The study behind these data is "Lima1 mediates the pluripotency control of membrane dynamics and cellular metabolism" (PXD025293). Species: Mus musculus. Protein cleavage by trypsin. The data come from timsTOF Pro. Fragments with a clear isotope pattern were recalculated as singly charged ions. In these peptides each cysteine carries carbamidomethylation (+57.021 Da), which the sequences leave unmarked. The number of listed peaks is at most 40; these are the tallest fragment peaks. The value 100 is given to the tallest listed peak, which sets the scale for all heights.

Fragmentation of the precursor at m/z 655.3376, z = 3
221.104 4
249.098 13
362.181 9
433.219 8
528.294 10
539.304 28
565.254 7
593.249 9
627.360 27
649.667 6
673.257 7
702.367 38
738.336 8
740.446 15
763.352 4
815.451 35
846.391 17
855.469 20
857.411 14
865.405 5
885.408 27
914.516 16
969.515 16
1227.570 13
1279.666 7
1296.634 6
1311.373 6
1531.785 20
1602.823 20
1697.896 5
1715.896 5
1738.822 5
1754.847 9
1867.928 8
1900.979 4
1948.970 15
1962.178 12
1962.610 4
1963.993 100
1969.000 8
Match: [Gln->pyro-Glu]-QHLACLGTWVLYHNLR - 0.99
PTMs: cyclisation to pyroglutamate on the N-terminus | Theoretical neutral mass: 1962.9887 Da | Explained intensity: 58% | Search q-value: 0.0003 | Source protein: N-alpha-acetyltransferase 35, NatC auxiliary subunit (Naa35, Q6PHQ8) | Measured neutral mass: 1962.991 Da | Stretches of unproven order: Q1-H2, L6-G7, T8-W9, H13-R16
What each peak is:
ion	m/z
y4	539.304
y5	702.367
y6	815.451
y7	914.516
y12	1531.785
y13	1602.823
y14	1715.896
b2	249.098
b3	362.181
b4	433.219
b5	593.249
b7	763.352
y14-18	1697.896
b8-18	846.391
a2	221.104
a5	565.254
parent-17^3+	649.667
parent	1963.993